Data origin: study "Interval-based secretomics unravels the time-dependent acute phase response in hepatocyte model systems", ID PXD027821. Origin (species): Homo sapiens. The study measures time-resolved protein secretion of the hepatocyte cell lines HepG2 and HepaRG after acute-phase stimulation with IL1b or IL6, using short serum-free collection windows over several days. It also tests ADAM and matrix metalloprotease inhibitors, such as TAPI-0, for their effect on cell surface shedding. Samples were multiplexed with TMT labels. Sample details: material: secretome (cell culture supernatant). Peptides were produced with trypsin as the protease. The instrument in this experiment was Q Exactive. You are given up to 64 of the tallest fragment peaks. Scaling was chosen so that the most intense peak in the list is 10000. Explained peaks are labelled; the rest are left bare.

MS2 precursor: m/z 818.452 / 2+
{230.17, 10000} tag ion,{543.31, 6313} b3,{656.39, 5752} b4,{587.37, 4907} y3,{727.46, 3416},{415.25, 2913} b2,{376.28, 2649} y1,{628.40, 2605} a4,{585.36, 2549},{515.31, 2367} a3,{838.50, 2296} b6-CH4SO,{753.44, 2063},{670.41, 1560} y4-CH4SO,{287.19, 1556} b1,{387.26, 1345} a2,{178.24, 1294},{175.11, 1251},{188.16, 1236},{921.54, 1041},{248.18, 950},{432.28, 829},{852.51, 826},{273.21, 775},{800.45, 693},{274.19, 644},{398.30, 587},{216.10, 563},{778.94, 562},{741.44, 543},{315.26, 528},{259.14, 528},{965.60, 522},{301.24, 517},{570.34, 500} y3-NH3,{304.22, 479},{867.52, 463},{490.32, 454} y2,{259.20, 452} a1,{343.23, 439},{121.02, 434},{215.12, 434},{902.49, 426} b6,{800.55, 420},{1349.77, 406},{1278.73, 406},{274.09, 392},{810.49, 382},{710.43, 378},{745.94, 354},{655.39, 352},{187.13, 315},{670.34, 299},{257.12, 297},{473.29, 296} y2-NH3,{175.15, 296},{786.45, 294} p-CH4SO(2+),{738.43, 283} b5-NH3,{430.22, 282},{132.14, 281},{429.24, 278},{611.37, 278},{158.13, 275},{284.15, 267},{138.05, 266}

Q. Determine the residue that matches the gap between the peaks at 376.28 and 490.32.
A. Observed difference: 114.04. Matching residue: asparagine (N). Residue mass: 114.04.

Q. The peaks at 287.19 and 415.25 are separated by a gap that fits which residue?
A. Taking the difference yields 128.06, in agreement with glutamine (Q), residue mass 128.06.

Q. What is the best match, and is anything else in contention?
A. [TMT6plex]-GQQLVM[Oxidation]M[Oxidation]PNK[TMT6plex] (0.99)

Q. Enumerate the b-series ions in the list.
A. b1, b2, b3, b4 and b6.